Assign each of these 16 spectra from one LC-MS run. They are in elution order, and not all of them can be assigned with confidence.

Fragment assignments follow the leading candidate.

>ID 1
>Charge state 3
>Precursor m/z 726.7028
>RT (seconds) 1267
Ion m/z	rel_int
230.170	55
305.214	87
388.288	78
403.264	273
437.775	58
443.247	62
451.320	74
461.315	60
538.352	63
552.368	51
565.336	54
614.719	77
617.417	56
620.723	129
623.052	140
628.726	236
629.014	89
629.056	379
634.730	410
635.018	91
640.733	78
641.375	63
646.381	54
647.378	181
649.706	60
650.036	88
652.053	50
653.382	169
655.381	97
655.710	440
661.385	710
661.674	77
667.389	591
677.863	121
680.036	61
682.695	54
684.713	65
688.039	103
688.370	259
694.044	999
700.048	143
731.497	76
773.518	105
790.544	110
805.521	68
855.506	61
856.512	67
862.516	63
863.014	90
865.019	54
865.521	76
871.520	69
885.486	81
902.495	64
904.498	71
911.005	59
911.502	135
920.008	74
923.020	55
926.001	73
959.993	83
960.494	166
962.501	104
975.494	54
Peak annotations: y1 +K(tmtpro) at 451.320, y2 +S at 538.352, b1 +(tmtpro)-R at 461.315, b5 at 885.486, b5²⁺ at 443.247, p-H3PO4³⁺ at 694.044, cleaved tag at 305.214
Proposed peptide: (tmtpro)-RAHTDEPHS(ph)PQSK(tmtpro) - fairly high

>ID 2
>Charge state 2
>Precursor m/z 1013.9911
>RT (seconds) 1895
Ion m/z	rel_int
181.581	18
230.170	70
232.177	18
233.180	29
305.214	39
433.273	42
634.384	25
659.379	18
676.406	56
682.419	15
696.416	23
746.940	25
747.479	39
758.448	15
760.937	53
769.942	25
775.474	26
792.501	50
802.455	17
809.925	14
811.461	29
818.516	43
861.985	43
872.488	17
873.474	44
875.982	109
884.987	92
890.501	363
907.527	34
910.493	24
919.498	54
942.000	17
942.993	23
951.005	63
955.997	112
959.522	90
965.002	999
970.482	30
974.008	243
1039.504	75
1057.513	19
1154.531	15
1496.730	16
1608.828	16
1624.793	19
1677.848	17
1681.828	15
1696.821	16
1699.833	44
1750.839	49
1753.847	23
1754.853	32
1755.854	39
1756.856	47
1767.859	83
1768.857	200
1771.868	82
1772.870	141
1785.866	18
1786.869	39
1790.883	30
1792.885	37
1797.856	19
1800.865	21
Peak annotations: y5 at 970.482, b1 +(tmtpro)-Q at 433.273, b3 +SR at 676.406, b4 +V at 775.474, b5 +D at 890.501, b8²⁺ +S(ph)K(tmtpro)E at 809.925, y7-H3PO4 at 1154.531, y10-H3PO4 at 1496.730, b3-NH3 at 659.379, b4-NH3 at 758.448, b5-H2O at 872.488, b5-NH3 at 873.474, b6-H3PO4 at 959.522, b7-H3PO4²⁺ at 696.416, b8-H3PO4²⁺ at 760.937, b9-H3PO4²⁺ at 811.461, b10-H3PO4²⁺ at 875.982, a4 at 747.479, p-H3PO4²⁺ at 965.002, cleaved tag at 305.214
Proposed peptide: (tmtpro)-QSRVDS(ph)K(tmtpro)ETEC(cam) - high

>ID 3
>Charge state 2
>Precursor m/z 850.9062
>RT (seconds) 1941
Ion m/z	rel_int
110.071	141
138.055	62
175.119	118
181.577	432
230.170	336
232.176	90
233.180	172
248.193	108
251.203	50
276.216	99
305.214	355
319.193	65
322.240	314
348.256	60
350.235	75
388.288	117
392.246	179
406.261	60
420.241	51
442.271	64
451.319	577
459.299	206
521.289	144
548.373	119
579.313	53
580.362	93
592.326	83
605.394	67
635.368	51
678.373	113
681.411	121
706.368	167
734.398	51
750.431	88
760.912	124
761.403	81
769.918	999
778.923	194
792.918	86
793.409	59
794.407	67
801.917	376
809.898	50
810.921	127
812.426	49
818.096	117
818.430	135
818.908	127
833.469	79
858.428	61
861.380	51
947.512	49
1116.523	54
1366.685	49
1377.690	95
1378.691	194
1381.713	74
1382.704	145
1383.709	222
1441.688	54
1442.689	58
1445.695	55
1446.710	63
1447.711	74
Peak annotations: y1 +K(tmtpro) at 451.319, y2 +E at 580.362, y3 +T at 681.411, b1 +(tmtpro)-S at 392.246, b2 +E at 521.289, b3 +A at 592.326, b4 +N at 706.368, y4-H3PO4 at 750.431, y7-CH4SO at 1116.523, a4 at 678.373, p-H3PO4²⁺ at 801.917, p-CH4SO²⁺ at 818.908, cleaved tag at 305.214
Proposed peptide: (tmtpro)-SEANM(ox)S(ph)TEK(tmtpro) - high

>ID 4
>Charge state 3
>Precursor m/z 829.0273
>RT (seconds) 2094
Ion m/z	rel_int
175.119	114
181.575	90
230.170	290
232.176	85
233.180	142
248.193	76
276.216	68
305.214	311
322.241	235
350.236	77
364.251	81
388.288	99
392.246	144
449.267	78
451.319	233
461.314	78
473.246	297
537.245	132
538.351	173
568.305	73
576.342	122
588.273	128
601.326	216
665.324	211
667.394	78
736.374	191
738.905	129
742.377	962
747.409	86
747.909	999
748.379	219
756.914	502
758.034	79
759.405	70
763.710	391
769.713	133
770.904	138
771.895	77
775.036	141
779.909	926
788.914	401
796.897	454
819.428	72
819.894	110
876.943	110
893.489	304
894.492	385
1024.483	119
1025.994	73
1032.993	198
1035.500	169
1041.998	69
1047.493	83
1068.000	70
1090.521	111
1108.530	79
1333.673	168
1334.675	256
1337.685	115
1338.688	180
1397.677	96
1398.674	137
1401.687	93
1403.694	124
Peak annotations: y1 +R at 175.119, y4 +SQM(ox) at 537.245, b1 +(tmtpro)-R at 461.314, b2 +D at 576.342, y4-CH4SO at 473.246, y5-CH4SO at 588.273, b4-H3PO4 at 759.405, cleaved tag at 305.214
Proposed peptide: (tmtpro)-RDNS(ph)S(ph)FDK(tmtpro)DDSQM(ox)R - fairly high

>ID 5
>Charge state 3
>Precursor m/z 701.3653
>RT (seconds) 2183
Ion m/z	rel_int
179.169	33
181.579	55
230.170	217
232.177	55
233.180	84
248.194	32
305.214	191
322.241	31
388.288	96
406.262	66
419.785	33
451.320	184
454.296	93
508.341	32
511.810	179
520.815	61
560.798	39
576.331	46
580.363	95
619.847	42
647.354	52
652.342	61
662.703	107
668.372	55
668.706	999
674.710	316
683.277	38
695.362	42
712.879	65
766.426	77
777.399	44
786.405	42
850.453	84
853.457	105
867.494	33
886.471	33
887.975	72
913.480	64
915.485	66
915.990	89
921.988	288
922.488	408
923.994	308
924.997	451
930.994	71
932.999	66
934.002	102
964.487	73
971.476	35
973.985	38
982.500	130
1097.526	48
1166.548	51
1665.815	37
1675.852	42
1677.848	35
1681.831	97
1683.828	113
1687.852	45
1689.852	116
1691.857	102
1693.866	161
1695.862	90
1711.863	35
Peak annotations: y1 +K(tmtpro) at 451.320, y2 +E at 580.363, y4 +GE at 766.426, y5 +S at 853.457, y6 +E at 982.500, y7 +D at 1097.526, b1 +(tmtpro)-T at 406.262, b2²⁺ +K(tmtpro) at 419.785, b4²⁺ +S(ph)D at 560.798, y6-H2O at 964.487, y8-H3PO4 at 1166.548, b3-H3PO4²⁺ at 454.296, b4-H3PO4²⁺ at 511.810, b5-H3PO4²⁺ at 576.331, b6-H3PO4²⁺ at 619.847, b8-H3PO4²⁺ at 712.879, b9-H3PO4²⁺ at 777.399, p-H3PO4³⁺ at 668.706, p-H2O³⁺ at 695.362, cleaved tag at 305.214
Proposed peptide: (tmtpro)-TK(tmtpro)S(ph)DESGEEK(tmtpro) - high

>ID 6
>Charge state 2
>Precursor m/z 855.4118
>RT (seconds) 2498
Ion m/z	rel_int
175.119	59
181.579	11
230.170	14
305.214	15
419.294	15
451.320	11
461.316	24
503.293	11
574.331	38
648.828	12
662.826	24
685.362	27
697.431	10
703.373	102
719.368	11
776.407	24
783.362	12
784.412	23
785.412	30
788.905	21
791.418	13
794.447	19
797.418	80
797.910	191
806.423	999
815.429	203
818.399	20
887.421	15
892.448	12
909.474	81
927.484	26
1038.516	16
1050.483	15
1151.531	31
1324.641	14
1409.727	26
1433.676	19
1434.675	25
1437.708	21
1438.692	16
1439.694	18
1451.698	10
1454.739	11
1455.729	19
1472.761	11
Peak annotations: y1 +R at 175.119, y4 +SQL at 503.293, y5 +A at 574.331, y6 +E at 703.373, y7 +D at 818.399, b1 +(tmtpro)-R at 461.316, y6-H2O at 685.362, y8-H3PO4 at 887.421, y9-H3PO4 at 1050.483, y10-H3PO4 at 1151.531, b4-H3PO4 at 794.447, b5-H3PO4 at 909.474, b6-H3PO4 at 1038.516, b9-H3PO4 at 1324.641, b9-H3PO4²⁺ at 662.826, b10-H3PO4²⁺ at 719.368, a3 at 697.431, p-H3PO4²⁺ at 806.423, cleaved tag at 305.214
Proposed peptide: (tmtpro)-RTYS(ph)DEASQLR - fairly high

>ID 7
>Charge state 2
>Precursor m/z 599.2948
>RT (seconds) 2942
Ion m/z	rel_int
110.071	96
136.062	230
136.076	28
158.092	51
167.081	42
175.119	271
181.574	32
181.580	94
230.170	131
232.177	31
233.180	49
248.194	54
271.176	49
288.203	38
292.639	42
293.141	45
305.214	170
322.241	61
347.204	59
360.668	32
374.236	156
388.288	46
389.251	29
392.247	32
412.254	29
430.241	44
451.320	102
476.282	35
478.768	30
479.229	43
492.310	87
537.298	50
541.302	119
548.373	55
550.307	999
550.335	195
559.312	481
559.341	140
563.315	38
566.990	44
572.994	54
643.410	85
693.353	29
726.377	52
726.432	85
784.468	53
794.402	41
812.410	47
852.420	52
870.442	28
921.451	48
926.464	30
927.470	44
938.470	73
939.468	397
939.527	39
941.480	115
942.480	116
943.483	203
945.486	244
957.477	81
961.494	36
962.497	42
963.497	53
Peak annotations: y1 +R at 175.119, y2 +L at 288.203, y3 +T at 389.251, y4 +S at 476.282, y5 +S at 563.315, y6 +Y at 726.377, y1-NH3 at 158.092, y2-NH3 at 271.176, b2-H3PO4 at 537.298, b5-H3PO4 at 812.410, p-H3PO4²⁺ at 550.307, Y immonium at 136.076, cleaved tag at 305.214
Proposed peptide: (tmtpro)-S(ph)YSSTLR - high

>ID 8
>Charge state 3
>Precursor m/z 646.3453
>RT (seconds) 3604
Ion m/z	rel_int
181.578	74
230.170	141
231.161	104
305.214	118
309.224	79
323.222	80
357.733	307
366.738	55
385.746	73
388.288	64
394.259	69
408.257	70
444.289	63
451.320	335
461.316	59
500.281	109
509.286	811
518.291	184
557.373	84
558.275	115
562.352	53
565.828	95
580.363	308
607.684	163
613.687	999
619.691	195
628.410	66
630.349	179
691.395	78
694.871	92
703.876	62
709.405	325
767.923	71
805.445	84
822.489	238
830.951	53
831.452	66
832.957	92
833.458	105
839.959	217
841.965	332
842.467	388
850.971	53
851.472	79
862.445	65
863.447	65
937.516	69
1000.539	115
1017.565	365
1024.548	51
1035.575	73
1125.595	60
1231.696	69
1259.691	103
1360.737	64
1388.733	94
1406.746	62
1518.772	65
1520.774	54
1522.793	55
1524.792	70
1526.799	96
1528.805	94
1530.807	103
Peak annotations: y1 +K(tmtpro) at 451.320, y2 +E at 580.363, y3 +E at 709.405, y4 +I at 822.489, y5 +D at 937.516, y6 +S at 1024.548, y7 +T at 1125.595, b1 +(tmtpro)-R at 461.316, b1²⁺ at 231.161, b3²⁺ +LA at 323.222, b7²⁺ at 558.275, y2-H2O at 562.352, y3-H2O at 691.395, b2-NH3 at 557.373, b3-NH3 at 628.410, b4-H3PO4²⁺ at 357.733, b5-H3PO4²⁺ at 408.257, b7-H3PO4 at 1017.565, b7-H3PO4²⁺ at 509.286, b8-H3PO4²⁺ at 565.828, b9-H3PO4 at 1259.691, b9-H3PO4²⁺ at 630.349, b10-H3PO4 at 1388.733, b10-H3PO4²⁺ at 694.871, p-H3PO4³⁺ at 613.687, cleaved tag at 305.214
Proposed peptide: (tmtpro)-RLAS(ph)TSDIEEK(tmtpro) - high

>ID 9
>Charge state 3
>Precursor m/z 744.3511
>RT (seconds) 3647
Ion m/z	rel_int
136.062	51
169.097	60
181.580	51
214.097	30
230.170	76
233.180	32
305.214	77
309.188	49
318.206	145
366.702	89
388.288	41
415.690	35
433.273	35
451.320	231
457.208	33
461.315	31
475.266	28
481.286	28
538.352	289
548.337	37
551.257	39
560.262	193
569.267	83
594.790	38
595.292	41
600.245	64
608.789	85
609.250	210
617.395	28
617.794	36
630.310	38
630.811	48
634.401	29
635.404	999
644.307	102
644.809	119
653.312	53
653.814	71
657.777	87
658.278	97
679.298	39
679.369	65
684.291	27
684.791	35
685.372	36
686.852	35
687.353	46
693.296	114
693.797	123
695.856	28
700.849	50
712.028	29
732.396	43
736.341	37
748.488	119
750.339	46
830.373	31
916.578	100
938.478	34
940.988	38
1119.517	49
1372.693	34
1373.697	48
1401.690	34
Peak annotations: y1 +K(tmtpro) at 451.320, y2 +S at 538.352, y3 +P at 635.404, y3²⁺ at 318.206, y4 +L at 748.488, y6 +PA at 916.578, b1 +(tmtpro)-R at 461.315, b4 +SS(ph)D at 830.373, b4²⁺ at 415.690, y3-H2O at 617.395, y11-NH3²⁺ at 750.339, b3-H3PO4²⁺ at 309.188, b4-H3PO4 at 732.396, b4-H3PO4²⁺ at 366.702, b5-H3PO4²⁺ at 457.208, b8-H3PO4²⁺ at 609.250, b9-H3PO4²⁺ at 657.777, b10-H3PO4²⁺ at 693.296, a3 at 687.353, int. PA at 169.097, cleaved tag at 305.214, b9-H3PO4²⁺+i at 658.278, b10-H3PO4²⁺+i at 693.797
Proposed peptide: (tmtpro)-RSS(ph)DT(ph)C(cam)GSPALPSK(tmtpro) - very low; (tmtpro)-RSS(ph)DTC(cam)GS(ph)PALPSK(tmtpro) - very low; (tmtpro)-RS(ph)SDT(ph)C(cam)GSPALPSK(tmtpro) - very low; (tmtpro)-RS(ph)SDTC(cam)GS(ph)PALPSK(tmtpro) - very low

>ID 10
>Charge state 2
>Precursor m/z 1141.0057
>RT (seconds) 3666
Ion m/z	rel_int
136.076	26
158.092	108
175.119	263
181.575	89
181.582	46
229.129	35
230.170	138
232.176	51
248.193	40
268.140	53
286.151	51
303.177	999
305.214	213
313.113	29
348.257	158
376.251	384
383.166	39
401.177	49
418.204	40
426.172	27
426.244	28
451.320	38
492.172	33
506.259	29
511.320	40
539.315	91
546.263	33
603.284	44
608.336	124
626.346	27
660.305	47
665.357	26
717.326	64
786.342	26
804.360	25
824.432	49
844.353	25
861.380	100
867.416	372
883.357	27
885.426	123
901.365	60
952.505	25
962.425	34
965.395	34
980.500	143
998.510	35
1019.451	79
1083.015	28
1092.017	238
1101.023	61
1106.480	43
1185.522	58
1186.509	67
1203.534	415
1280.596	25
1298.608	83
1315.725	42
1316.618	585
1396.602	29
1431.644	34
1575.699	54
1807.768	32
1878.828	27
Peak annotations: y1 +R at 175.119, y3 +GA at 303.177, y4 +D at 418.204, y6 +GA at 546.263, y7 +G at 603.284, y8 +G at 660.305, y9 +G at 717.326, y10 +S at 804.360, y11 +G at 861.380, y12 +T at 962.425, y13 +G at 1019.451, y14 +S at 1106.480, y15 +P at 1203.534, y16 +L at 1316.618, y17 +D at 1431.644, y19 +GS at 1575.699, b1 +(tmtpro)-A at 376.251, b2 +Y at 539.315, b6 at 965.395, y1-NH3 at 158.092, y2-NH3 at 229.129, y3-NH3 at 286.151, y4-NH3 at 401.177, y10-H2O at 786.342, y11-NH3 at 844.353, y15-H2O at 1185.522, y15-NH3 at 1186.509, y16-H2O at 1298.608, y21-H3PO4 at 1807.768, b3-H3PO4 at 608.336, b4-H3PO4 at 665.357, b6-H3PO4 at 867.416, b7-H3PO4 at 980.500, a1 at 348.257, a2 at 511.320, p-H3PO4²⁺ at 1092.017, Y immonium at 136.076, cleaved tag at 305.214
Proposed peptide: (tmtpro)-AYS(ph)GSDLPSGTGSGGGGADGAR - fairly high; (tmtpro)-AYSGS(ph)DLPSGTGSGGGGADGAR - very low

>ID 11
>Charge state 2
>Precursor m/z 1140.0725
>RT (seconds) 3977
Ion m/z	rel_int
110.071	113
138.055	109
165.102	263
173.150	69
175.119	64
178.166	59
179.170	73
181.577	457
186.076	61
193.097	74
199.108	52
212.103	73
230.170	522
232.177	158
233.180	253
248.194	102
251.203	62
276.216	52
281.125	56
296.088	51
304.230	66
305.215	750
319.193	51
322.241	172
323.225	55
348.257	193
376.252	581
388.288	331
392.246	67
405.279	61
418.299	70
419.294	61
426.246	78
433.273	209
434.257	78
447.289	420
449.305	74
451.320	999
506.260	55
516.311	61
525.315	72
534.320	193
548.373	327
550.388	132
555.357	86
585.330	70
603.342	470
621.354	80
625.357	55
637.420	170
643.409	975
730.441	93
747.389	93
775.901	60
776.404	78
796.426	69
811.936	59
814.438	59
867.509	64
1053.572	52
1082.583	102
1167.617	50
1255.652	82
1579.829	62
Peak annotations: y1 +K(tmtpro) at 451.320, y2 +V at 550.388, y3 +S at 637.420, y5 +TE at 867.509, y7 +GE at 1053.572, y8 +N at 1167.617, b1 +(tmtpro)-A at 376.252, b2 +A at 447.289, b3 +S at 534.320, b3-H2O at 516.311, b4-H3PO4 at 603.342, b6-H3PO4 at 814.438, a1 at 348.257, a2 at 419.294, cleaved tag at 305.215
Proposed peptide: (tmtpro)-AASS(ph)PNLSNGETESVK(tmtpro) - fairly high; (tmtpro)-AASSPNLS(ph)NGETESVK(tmtpro) - very low

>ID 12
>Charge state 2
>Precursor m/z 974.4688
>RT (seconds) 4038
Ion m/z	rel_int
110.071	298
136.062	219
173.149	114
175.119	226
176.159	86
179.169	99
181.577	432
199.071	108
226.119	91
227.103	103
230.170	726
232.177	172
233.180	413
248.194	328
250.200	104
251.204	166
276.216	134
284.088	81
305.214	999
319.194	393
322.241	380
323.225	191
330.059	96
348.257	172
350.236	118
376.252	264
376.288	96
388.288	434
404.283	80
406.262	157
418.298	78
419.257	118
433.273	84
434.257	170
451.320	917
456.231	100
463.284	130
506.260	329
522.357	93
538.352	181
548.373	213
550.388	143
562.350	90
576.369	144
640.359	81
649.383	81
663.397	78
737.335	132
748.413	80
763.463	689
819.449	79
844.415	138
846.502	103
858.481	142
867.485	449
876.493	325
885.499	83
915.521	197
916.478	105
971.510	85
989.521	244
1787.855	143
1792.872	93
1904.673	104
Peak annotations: y1 +K(tmtpro) at 451.320, y2 +S at 538.352, y4 +PQ at 763.463, b1 +(tmtpro)-A at 376.252, b2 +S at 463.284, b3 +L at 576.369, b4 +S at 663.397, y3-NH3 at 649.383, y5-H3PO4 at 846.502, b6-H3PO4 at 819.449, a1 at 348.257, a3 at 548.373, cleaved tag at 305.214
Proposed peptide: (tmtpro)-ASLSS(ph)SST(ph)PQSK(tmtpro) - low; (tmtpro)-ASLSSS(ph)ST(ph)PQSK(tmtpro) - very low; (tmtpro)-ASLSSSS(ph)T(ph)PQSK(tmtpro) - very low

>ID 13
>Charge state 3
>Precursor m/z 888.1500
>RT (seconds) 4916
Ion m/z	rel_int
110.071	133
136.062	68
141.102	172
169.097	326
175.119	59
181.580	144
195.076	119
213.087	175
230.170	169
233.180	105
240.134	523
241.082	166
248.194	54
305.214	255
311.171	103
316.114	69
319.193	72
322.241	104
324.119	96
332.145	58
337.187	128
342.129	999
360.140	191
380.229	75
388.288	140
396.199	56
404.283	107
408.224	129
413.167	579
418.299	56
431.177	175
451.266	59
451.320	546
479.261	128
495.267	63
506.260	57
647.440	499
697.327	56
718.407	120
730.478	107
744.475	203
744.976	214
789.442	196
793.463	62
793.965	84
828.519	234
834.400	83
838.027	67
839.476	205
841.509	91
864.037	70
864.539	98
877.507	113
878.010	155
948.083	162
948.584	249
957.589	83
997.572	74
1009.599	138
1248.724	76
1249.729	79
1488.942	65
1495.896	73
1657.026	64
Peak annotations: y1 +K(tmtpro) at 451.320, y3 +PV at 647.440, y8²⁺ at 793.463, y10²⁺ +PA at 877.507, b3 +(ac)-SET at 360.140, b4 +A at 431.177, y4-H3PO4 at 730.478, y8-H3PO4²⁺ at 744.475, y10-H3PO4²⁺ at 828.519, y11-H3PO4²⁺ at 864.037, y13-H3PO4²⁺ at 948.083, b2-H2O at 241.082, b3-H2O at 342.129, b4-H2O at 413.167, a3 at 332.145, int. AP-CO at 141.102, int. AP at 169.097, int. APA at 240.134, int. APAA at 311.171, int. PAAP at 337.187, int. PAAPA at 408.224, int. PAAPAA at 479.261, cleaved tag at 305.214, y8-H3PO4²⁺+i at 744.976, y8²⁺+i at 793.965, y11-H3PO4²⁺+i at 864.539, y10²⁺+i at 878.010, y13-H3PO4²⁺+i at 948.584
Proposed peptide: (ac)-SETAPAAPAAPAPVEK(tmtpro)T(ph)PVK(tmtpro) - fairly high

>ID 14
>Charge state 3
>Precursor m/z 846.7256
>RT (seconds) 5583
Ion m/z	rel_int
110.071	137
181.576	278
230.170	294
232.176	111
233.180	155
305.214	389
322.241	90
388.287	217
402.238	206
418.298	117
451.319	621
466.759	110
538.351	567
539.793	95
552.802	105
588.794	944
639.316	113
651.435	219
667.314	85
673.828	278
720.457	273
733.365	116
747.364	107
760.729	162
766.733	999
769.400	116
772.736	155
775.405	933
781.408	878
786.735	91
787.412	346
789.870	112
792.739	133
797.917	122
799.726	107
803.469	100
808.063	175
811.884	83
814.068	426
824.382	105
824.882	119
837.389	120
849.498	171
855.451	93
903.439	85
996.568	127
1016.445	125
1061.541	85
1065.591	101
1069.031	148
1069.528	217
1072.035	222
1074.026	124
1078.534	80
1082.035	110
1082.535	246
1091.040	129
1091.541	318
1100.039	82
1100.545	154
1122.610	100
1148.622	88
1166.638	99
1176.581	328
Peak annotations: y1 +K(tmtpro) at 451.319, y2 +S at 538.351, y3 +L at 651.435, b5 at 803.469, b5²⁺ at 402.238, b6²⁺ +E at 466.759, b8 +ED at 1176.581, b8²⁺ at 588.794, b9²⁺ +T at 639.316, y4-H3PO4 at 720.457, y5-H3PO4 at 849.498, y6-H3PO4 at 996.568, b10-H3PO4²⁺ at 673.828, b11-H3PO4²⁺ at 747.364, b12-H3PO4²⁺ at 811.884, p-H3PO4³⁺ at 814.068, cleaved tag at 305.214
Proposed peptide: (tmtpro)-GLGRDEEDTS(ph)FES(ph)LSK(tmtpro) - fairly high

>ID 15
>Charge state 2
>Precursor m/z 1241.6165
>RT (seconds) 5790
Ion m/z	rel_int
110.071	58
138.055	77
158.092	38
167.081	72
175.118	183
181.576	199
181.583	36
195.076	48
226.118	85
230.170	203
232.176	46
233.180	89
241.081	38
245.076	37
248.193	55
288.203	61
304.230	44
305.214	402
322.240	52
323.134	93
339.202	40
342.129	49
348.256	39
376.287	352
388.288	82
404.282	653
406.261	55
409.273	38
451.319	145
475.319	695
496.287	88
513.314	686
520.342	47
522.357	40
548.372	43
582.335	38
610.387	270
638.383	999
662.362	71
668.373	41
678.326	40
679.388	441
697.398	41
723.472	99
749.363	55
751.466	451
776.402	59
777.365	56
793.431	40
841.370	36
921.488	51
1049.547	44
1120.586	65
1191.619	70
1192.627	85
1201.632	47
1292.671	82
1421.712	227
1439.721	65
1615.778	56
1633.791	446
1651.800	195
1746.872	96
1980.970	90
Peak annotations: y1 +R at 175.118, y2 +L at 288.203, y4 +PQ at 513.314, y6 +PS(ph) at 777.365, b1 +(tmtpro)-V at 404.282, b2 +A at 475.319, b3 +Y at 638.383, b4 +I at 751.466, y1-NH3 at 158.092, y4-NH3 at 496.287, y5-H3PO4 at 582.335, y6-H3PO4 at 679.388, y7-H3PO4 at 793.431, y8-H3PO4 at 921.488, y9-H3PO4 at 1049.547, y10-H3PO4 at 1120.586, y11-H3PO4 at 1191.619, y12-H3PO4 at 1292.671, y13-H3PO4 at 1421.712, y15-H3PO4 at 1633.791, y16-H3PO4 at 1746.872, y18-H3PO4 at 1980.970, a1 at 376.287, a3 at 610.387, a4 at 723.472, p-H3PO4²⁺ at 1192.627, int. PQ at 226.118, int. DE at 245.076, int. PQL at 339.202, int. PDE at 342.129, cleaved tag at 305.214
Proposed peptide: (tmtpro)-VAYIPDETAAQQNPS(ph)PQLR - high

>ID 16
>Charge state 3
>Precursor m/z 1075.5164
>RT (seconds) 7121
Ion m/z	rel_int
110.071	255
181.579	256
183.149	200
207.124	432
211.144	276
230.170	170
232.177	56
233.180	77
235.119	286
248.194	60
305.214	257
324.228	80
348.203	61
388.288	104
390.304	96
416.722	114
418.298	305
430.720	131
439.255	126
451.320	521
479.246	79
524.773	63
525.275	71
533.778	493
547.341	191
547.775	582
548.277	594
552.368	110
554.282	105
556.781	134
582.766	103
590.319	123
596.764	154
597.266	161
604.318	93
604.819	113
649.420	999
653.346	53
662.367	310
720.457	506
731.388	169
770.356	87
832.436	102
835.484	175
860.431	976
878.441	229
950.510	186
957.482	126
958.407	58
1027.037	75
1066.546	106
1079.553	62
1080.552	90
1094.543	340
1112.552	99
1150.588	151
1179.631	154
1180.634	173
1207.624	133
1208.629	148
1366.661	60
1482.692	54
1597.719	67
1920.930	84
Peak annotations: y1 +K(tmtpro) at 451.320, y2 +T at 552.368, y3 +P at 649.420, y4 +A at 720.457, y5 +D at 835.484, y6 +D at 950.510, y7 +E at 1079.553, y8 +A at 1150.588, y10 +TD at 1366.661, b1 +(tmtpro)-I at 418.298, b2 +E at 547.341, b3 +D at 662.367, b5 +S(ph)E at 958.407, b7²⁺ +PH at 596.764, b4-H3PO4 at 731.388, b5-H3PO4 at 860.431, b6-H3PO4 at 957.482, b7-H3PO4 at 1094.543, b7-H3PO4²⁺ at 547.775, b8-H3PO4 at 1207.624, b8-H3PO4²⁺ at 604.318, a1 at 390.304, int. IP-CO at 183.149, int. PH-CO at 207.124, int. IP at 211.144, int. PH at 235.119, int. IPL at 324.228, int. PHI at 348.203, int. PLID at 439.255, int. PLIDD at 554.282, H immonium at 110.071, cleaved tag at 305.214, b7-H3PO4²⁺+i at 548.277, b7²⁺+i at 597.266, b8-H3PO4²⁺+i at 604.819, b8-H3PO4+i at 1208.629
Proposed peptide: (tmtpro)-IEDS(ph)EPHIPLIDDTDAEDDAPTK(tmtpro) - high

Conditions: Sample from Mus musculus. The study asks how the Parkinson's disease-linked LRRK2 G2019S variant, and a kinase-dead D1994A mutant, change LRRK2 substrate phosphorylation in mouse bone marrow-derived macrophages after lysosomal damage. Wild-type and mutant macrophages, untreated or treated with LLOMe, were compared by TMTpro 16-plex proteomics and phosphoproteomics with four replicates per condition. Proteins were digested with trypsin. Precursors were fragmented using HCD; instrument: Orbitrap Eclipse.